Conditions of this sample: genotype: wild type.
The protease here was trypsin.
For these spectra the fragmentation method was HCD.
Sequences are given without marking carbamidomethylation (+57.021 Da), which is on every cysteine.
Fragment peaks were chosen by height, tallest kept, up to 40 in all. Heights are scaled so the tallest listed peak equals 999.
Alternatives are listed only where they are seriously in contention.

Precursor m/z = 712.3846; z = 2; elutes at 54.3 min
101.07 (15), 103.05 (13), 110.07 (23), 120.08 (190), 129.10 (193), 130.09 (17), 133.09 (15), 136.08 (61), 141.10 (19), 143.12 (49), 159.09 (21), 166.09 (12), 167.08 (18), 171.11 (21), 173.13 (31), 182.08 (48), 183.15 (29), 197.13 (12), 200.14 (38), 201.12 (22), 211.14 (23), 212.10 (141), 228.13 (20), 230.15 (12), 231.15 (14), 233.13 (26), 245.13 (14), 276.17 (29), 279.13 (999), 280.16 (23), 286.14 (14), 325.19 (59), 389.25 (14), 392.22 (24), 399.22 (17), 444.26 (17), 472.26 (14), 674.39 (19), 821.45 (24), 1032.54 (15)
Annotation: 182.08 (y1) | 279.13 (y2) | 392.22 (y3) | 276.17 (b2) | 389.25 (b3) | 674.39 (b6) | 821.45 (b7) | 1032.54 (b9) | 143.12 (LG-CO internal) | 171.11 (LG internal) | 183.15 (LP-CO internal) | 200.14 (NL-CO internal) | 211.14 (LP internal) | 212.10 (PN internal) | 228.13 (NL internal) | 245.13 (FP internal) | 286.14 (GLD internal) | 325.19 (PNL internal) | 399.22 (LGLD internal) | 472.26 (FPNL internal) | 120.08 (imm F) | 136.08 (imm Y)
Candidate: FKLGLDFPNLPY (secure, 99%)
Molecular formula: C71H102N14O17 | Monoisotopic mass: 1422.7547 Da | Precursor error: -0.1 ppm | Matched intensity: 79% | Cleavages seen: 7 of 11 | Termini: one end was not made by the enzyme